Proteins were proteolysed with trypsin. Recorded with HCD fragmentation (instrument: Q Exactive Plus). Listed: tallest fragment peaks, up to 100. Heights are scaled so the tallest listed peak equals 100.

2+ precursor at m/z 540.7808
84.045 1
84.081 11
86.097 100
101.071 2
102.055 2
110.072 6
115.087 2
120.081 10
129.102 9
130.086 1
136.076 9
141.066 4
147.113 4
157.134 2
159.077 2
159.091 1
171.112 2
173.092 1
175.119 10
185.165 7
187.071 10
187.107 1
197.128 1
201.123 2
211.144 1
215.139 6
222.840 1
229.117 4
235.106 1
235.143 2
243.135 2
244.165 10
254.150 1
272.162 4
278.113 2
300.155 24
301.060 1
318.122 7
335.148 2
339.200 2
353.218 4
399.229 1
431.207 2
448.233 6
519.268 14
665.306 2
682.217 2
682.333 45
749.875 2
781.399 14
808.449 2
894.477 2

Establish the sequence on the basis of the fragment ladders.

The precursor at m/z 540.7808, charge 2+, has a neutral mass of 1079.547 Da.

y series, read from the C-terminus, starting from water plus a proton (19.018):
y1 175.119: +156.101 = R
y2 335.148: +160.029 = C(+57.02)
y3 448.233: +113.085 = L/I
y4 519.268: +71.035 = A
y5 682.333: +163.065 = Y
y6 781.399: +99.066 = V
y7 894.477: +113.078 = L/I
Spacing between the final y ion and MH+: 186.08 = a gap, perhaps W, or A + D, or E + G

The b series is read from the N-terminus and starts from a proton (1.007):
b(n) 187.071: +186.064 = a gap, perhaps W, or A + D, or E + G
b(n) 300.155: +113.084 = L/I
b(n) 399.229: +99.074 = V

That gives <gap 186.064>LVYALC[Carbamidomethyl]R; these steps do not settle the rest. Mass does not tell L from I, so L stands for either.

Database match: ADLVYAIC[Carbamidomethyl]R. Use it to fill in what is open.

Gap 186.064 -> AD (186.064)
Total: 1079.543 Da calculated, 1079.547 Da from the precursor.

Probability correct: 99%
Peak labels:
175.119: y1
335.148: y2
448.233: y3
519.268: y4
682.333: y5
781.399: y6
894.477: y7
187.071: b2
300.155: b3
399.229: b4
318.122: y2-NH3
431.207: y3-NH3
665.306: y5-NH3
159.077: a2
272.162: a3
201.123: int DL-CO
229.117: int DL
235.106: int YA
86.097: immonium L/I
136.076: immonium Y